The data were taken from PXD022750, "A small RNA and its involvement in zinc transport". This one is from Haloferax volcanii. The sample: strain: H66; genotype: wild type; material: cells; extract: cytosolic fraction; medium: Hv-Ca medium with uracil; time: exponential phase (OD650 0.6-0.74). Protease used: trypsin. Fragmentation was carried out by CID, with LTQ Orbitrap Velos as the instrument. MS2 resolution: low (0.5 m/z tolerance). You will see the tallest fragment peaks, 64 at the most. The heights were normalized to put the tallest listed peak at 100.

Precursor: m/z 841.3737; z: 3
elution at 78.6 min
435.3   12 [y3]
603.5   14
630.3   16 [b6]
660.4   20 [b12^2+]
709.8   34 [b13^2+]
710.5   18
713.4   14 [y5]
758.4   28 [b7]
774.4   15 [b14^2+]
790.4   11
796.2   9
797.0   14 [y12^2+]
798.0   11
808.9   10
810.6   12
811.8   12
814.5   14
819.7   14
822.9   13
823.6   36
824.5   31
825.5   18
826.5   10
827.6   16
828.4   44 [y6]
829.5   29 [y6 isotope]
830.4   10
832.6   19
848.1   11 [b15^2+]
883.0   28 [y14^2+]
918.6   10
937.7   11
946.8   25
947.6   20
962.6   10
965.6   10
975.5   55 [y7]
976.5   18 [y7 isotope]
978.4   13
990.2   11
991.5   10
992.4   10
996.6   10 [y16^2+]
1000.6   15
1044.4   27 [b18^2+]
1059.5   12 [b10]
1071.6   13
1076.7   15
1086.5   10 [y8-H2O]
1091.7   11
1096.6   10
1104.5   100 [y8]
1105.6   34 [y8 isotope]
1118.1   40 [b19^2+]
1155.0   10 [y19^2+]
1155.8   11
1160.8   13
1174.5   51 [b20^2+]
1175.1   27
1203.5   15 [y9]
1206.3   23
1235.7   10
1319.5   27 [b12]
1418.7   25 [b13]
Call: NVSDDVQGDEM(ox)LVEFDDYFLR
Estimated confidence: 99%
Modifications: oxidation on M11; Elemental formula: C109H160N26O41S; Error: +1.5 ppm; Explained intensity: 56%; Bonds covered: 14 of 20; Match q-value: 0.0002; Measured neutral mass: 2521.099 Da; Order not shown by the fragments: N1-V2, S3-D5, G8-D9, M11-L12, D17-Y18